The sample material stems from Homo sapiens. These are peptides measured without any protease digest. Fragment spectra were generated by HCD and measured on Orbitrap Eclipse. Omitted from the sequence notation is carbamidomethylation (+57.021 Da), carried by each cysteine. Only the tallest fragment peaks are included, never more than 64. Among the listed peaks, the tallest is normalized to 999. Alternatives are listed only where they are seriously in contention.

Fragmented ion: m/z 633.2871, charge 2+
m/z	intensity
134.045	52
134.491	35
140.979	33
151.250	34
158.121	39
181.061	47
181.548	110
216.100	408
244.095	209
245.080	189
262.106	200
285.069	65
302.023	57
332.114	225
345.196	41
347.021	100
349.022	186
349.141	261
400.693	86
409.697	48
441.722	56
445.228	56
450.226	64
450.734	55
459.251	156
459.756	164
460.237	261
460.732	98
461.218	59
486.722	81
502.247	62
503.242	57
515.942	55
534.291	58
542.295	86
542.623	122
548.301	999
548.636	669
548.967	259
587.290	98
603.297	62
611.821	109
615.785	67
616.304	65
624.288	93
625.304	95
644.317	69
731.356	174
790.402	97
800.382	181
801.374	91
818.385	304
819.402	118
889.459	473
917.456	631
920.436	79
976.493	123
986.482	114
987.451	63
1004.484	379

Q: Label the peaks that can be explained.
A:
| m/z | ion |
|---|---|
| 134.05 | y1 |
| 262.11 | y2 |
| 349.14 | y3 |
| 345.20 | b3 |
| 587.29 | b5 |
| 644.32 | b6 |
| 731.36 | b7 |
| 818.39 | b8 |
| 409.70 | b8++ |
| 917.46 | b9 |
| 1004.48 | b10 |
| 244.10 | y2-H2O |
| 245.08 | y2-NH3 |
| 332.11 | y3-NH3 |
| 800.38 | b8-H2O |
| 400.69 | b8-H2O++ |
| 450.23 | b9-H2O++ |
| 986.48 | b10-H2O |
| 987.45 | b10-NH3 |
| 889.46 | a9 |
| 976.49 | a10 |
| 624.29 | parent-H2O++ |

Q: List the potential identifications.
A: TSRNQGSSVSQD
Assignment confidence: 99%

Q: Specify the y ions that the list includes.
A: y1, y2 and y3.

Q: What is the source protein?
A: Filaggrin (FLG, P20930), residues 613 to 624.